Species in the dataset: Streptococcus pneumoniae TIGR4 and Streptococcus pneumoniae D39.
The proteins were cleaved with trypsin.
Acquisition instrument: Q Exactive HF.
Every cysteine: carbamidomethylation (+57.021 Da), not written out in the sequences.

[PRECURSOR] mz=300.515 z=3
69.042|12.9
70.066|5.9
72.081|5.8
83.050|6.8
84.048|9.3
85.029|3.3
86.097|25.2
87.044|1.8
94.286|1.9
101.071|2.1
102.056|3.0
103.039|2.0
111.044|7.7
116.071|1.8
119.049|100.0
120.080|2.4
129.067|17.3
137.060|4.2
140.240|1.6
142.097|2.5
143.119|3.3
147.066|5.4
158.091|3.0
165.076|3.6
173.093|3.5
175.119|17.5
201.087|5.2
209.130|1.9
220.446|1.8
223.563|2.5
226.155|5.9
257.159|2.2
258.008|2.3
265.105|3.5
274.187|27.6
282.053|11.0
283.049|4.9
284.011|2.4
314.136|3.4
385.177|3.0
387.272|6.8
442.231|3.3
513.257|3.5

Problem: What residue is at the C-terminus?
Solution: That is arginine (R).

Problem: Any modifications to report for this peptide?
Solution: Negative.

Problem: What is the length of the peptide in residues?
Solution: Residue count: 8.

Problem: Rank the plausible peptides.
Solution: KPTDAIVR
How sure: 99%

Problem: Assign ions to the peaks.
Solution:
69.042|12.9 ?
70.066|5.9 immonium P
72.081|5.8 immonium V
83.050|6.8 ?
84.048|9.3 ?
85.029|3.3 ?
86.097|25.2 immonium L/I
87.044|1.8 ?
94.286|1.9 ?
101.071|2.1 ?
102.056|3.0 ?
103.039|2.0 ?
111.044|7.7 ?
116.071|1.8 ?
119.049|100.0 ?
120.080|2.4 ?
129.067|17.3 ?
137.060|4.2 ?
140.240|1.6 ?
142.097|2.5 ?
143.119|3.3 ?
147.066|5.4 ?
158.091|3.0 y1-NH3
165.076|3.6 ?
173.093|3.5 ?
175.119|17.5 y1
201.087|5.2 ?
209.130|1.9 b2-NH3
220.446|1.8 ?
223.563|2.5 ?
226.155|5.9 b2
257.159|2.2 y2-NH3
258.008|2.3 ?
265.105|3.5 ?
274.187|27.6 y2
282.053|11.0 ?
283.049|4.9 ?
284.011|2.4 ?
314.136|3.4 internal PTD
385.177|3.0 ?
387.272|6.8 y3
442.231|3.3 b4
513.257|3.5 ?

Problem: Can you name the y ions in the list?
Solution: y1, y2 and y3.

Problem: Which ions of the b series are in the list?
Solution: b2 and b4.

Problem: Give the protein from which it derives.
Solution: Alcohol dehydrogenase, zinc-containing (SPD_1865, A0A0H2ZRI0, Streptococcus pneumoniae), residues 24 to 31.